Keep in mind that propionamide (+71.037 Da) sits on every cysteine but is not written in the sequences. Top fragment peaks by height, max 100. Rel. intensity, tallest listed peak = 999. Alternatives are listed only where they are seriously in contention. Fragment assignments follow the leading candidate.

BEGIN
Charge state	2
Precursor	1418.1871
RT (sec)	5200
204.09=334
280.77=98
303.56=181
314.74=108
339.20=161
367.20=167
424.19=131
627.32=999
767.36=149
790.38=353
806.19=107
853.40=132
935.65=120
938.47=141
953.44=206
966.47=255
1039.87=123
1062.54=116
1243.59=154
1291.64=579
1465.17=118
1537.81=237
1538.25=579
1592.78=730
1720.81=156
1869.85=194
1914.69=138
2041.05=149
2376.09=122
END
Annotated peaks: 627.32 (y(5)), 1592.78 (y(13)), 1291.64 (y(10)), 790.38 (y(6)), 953.44 (y(7)), 1869.85 (y(16)), 367.20 (y(3)), 339.20 (b(4)-H2O), 1243.59 (b(12)), 853.40 (b(8)), 1062.54 (b(11)-H2O)
Candidate peptides:
1. VGSIEYFGLGGYPGFPLQYYPYYGK - good, 90%
Modifications: none; Explained intensity: 54%; Backbone bonds with an ion: 8 of 24; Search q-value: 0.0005; Protein: Sodium/potassium-transporting ATPase subunit beta (ATP1B1, G3MWR4); Precursor neutral mass: 2834.360 Da; Order not fixed by the main ion series: V1-G8, G10-Y12, P13-F15, P16-Q18, P21-Y22, Y23-K25

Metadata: Sampled organism(s): Bos taurus. Sample conditions: strain: German Holstein; material: kidney cortex and medulla; medium: total mixed ration, 15% crude protein. Digestion protease: trypsin. Measurements were performed with Q Exactive HF as the instrument.